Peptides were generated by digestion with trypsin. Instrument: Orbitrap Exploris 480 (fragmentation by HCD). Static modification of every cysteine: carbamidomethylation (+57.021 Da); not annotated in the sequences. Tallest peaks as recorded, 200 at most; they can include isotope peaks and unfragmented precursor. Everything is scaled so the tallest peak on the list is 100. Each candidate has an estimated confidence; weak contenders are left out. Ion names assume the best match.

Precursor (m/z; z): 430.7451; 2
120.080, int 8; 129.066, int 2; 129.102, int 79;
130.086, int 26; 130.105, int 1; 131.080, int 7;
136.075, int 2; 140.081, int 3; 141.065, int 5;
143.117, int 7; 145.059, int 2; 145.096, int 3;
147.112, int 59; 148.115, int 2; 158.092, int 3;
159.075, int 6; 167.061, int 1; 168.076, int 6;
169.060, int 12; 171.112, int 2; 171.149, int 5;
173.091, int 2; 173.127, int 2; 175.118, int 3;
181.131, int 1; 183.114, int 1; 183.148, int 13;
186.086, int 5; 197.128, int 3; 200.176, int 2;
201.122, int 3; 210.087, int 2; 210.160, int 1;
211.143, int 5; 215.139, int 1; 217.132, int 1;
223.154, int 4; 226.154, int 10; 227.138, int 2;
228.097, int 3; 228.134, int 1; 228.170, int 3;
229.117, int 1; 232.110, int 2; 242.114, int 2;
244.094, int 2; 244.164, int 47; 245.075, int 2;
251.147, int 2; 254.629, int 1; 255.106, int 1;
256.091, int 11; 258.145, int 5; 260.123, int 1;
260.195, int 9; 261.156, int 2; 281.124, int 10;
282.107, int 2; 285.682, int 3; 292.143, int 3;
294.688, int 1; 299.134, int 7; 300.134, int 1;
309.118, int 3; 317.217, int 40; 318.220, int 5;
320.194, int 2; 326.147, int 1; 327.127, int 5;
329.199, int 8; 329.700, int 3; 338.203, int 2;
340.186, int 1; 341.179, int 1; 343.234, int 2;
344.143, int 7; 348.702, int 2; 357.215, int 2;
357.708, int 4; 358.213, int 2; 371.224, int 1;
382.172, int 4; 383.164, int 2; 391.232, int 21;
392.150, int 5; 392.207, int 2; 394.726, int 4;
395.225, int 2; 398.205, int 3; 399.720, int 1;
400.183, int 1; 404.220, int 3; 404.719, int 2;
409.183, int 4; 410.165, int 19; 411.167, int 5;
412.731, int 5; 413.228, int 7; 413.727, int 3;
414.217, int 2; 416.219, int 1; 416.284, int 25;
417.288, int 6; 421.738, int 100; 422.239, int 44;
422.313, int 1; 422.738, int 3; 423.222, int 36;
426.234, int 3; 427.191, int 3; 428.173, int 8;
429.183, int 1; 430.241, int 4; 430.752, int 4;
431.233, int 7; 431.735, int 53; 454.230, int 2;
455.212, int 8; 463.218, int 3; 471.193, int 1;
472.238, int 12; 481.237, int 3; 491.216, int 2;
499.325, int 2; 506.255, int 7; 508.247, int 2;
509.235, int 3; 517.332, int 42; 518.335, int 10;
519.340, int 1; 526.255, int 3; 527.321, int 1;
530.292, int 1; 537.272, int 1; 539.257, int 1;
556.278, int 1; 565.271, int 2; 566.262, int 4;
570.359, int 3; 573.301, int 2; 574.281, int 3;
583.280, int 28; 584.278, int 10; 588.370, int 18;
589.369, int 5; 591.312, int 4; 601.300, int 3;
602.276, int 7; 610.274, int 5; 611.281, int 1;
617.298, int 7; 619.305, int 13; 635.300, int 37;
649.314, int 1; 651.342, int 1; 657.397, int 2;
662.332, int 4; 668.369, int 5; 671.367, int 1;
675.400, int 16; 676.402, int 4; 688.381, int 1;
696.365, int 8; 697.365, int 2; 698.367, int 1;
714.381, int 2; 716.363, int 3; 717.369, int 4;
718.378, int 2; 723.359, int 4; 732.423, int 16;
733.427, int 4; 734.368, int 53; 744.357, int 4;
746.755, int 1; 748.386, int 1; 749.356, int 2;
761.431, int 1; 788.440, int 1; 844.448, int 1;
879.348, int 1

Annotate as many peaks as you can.
147.112: y1
260.195: y2
317.217: y3
416.284: y4
517.332: y5
588.370: y6
294.688: y6++
675.400: y7
338.203: y7++
732.423: y8
186.086: b2
714.381: b8
129.102: y1-H2O
130.086: y1-NH3
499.325: y5-H2O
570.359: y6-H2O
285.682: y6-H2O++
657.397: y7-H2O
329.199: y7-H2O++
357.708: y8-H2O++
168.076: b2-H2O
169.060: b2-NH3
255.106: b3-H2O
256.091: b3-NH3
326.147: b4-H2O
327.127: b4-NH3
427.191: b5-H2O
428.173: b5-NH3
526.255: b6-H2O
583.280: b7-H2O
696.365: b8-H2O
158.092: a2
421.738: parent-H2O++
131.080: internal SA-CO
141.065: internal SA-H2O
143.117: internal GI-CO
145.059: internal GS
145.096: internal AT-CO
159.075: internal SA
171.112: internal GI
173.091: internal AT
173.127: internal TV-CO
183.114: internal TV-H2O
201.122: internal TV
242.114: internal SAT-H2O
258.145: internal TVG
260.123: internal SAT
371.224: internal TVGI
130.105: y1-H2O iso1
148.115: y1 iso1
318.220: y3 iso1
329.700: y7-H2O++ iso1
358.213: y8-H2O++ iso1
417.288: y4 iso1
422.239: parent-H2O++ iso1
422.738: parent-H2O++ iso2
518.335: y5 iso1
519.340: y5 iso2
584.278: b7-H2O iso1
589.369: y6 iso1
676.402: y7 iso1
697.365: b8-H2O iso1
698.367: b8-H2O iso2
733.427: y8 iso1

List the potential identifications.
1. QGSATVGIK [firm]

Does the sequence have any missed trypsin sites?
No missed sites.

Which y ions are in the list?
y1, y2, y3, y4, y5, y6, y7 and y8.